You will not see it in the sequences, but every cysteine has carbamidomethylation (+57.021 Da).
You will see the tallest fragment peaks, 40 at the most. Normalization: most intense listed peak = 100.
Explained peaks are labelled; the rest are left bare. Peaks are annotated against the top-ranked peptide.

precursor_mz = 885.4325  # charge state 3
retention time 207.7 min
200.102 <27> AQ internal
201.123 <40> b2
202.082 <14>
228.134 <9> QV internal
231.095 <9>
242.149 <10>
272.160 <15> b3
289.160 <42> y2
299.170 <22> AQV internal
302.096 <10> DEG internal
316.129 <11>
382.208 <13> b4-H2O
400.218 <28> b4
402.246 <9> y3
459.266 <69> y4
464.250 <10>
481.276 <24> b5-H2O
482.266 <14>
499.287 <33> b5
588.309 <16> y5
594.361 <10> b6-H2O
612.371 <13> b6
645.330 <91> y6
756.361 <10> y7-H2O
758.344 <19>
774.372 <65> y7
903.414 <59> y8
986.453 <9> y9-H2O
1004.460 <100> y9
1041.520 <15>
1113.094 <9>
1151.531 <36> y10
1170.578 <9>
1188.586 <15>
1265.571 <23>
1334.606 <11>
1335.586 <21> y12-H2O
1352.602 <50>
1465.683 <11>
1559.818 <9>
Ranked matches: {"SIAQVLKDEGFISDFTEEGEGINR": "99%"}
Theoretical neutral mass: 2653.2871 Da
Precursor mass error: -4.3 ppm
Intensity explained: 76%
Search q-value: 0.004
Neutral mass: 2653.276 Da
Stretches of unproven order: S1-I2, K7-D14, N23-R24

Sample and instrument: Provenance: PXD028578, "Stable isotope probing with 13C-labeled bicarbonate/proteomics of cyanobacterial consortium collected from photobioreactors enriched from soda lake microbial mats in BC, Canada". Conditions of this sample: organism: cyanobacterial consortium (Candidatus Phormidium alkaliphilum with heterotrophic bacteria); material: cell pellet; treatment: 13C-bicarbonate (2% 13C); setting: stirred photobioreactor, 16:8 h light:dark. Digestion protease: trypsin. Tandem mass spectra were obtained on Q Exactive by means of HCD fragmentation.